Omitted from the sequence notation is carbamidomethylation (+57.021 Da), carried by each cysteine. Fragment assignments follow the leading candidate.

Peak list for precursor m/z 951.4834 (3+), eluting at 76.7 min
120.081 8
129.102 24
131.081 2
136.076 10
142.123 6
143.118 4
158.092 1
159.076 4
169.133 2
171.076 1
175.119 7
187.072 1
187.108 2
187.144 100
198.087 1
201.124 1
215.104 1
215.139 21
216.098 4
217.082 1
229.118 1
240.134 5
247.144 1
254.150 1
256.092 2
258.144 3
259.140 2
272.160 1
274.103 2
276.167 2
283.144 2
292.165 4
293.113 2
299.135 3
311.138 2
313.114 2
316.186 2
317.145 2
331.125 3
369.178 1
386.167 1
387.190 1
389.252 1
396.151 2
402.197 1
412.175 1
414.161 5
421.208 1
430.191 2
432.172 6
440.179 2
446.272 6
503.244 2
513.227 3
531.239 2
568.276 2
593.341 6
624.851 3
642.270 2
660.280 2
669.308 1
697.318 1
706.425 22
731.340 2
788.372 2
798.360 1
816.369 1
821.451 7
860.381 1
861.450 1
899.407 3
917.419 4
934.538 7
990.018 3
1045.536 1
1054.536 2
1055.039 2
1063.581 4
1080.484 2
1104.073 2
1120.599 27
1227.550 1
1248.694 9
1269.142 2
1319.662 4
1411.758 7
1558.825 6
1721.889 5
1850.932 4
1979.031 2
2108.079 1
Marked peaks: 175.119 y1, 276.167 y2, 389.252 y3, 446.272 y4, 593.341 y5, 706.425 y6, 821.451 y7, 934.538 y8, 1063.581 y9, 1120.599 y10, 1248.694 y11, 624.851 y11++, 1411.758 y12, 1558.825 y13, 1721.889 y14, 861.450 y14++, 1850.932 y15, 1979.031 y16, 990.018 y16++, 2108.079 y17, 1054.536 y17++, 1104.073 y18++, 1269.142 y22++, 1319.662 y23++, 215.139 b2, 316.186 b3, 158.092 y1-NH3, 259.140 y2-NH3, 1045.536 y17-H2O++, 187.144 a2, 131.081 internal TG-CO, 159.076 internal TG, 187.072 internal GE, 187.108 internal DV-CO, 198.087 internal TGG-H2O, 201.124 internal VE-CO, 215.104 internal DV, 216.098 internal TGG, 217.082 internal TD, 229.118 internal VE, 240.134 internal EK-H2O, 254.150 internal ITG-H2O, 256.092 internal GTD-H2O, 258.144 internal EK, 272.160 internal ITG, 274.103 internal GTD, 283.144 internal YF-CO, 292.165 internal YK, 293.113 internal EY, 311.138 internal YF, 317.145 internal TGGT, 331.125 internal GGTD, 369.178 internal EKE-H2O, 387.190 internal EKE, 421.208 internal KEY, 440.179 internal EYF, 568.276 internal KEYF, 120.081 imm F, 136.076 imm Y, 1055.039 y17++ M+1
Interpretation: TITGGTDVEKEYFYKGELDLFGLTR
Assignment confidence: high, 99%
PTMs: none | Theoretical neutral mass: 2851.4280 Da | Precursor mass error: +0.1 ppm | Bonds covered: 20 of 24 | Protein match: Oligopeptide/dipeptide ABC transporter, periplasmic peptide-binding protein, putative (TDE_0985, Q73P15) | Residues: 299-323 | Neutral mass: 2851.428 Da | Residues whose order the peaks leave open: T1-I2, G4-D7

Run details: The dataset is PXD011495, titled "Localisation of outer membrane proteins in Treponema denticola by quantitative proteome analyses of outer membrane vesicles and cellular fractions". Species: Treponema denticola ATCC 35405. Sample conditions: strain: ATCC 35405. Digest: trypsin. Measurements were performed with Q Exactive as the instrument.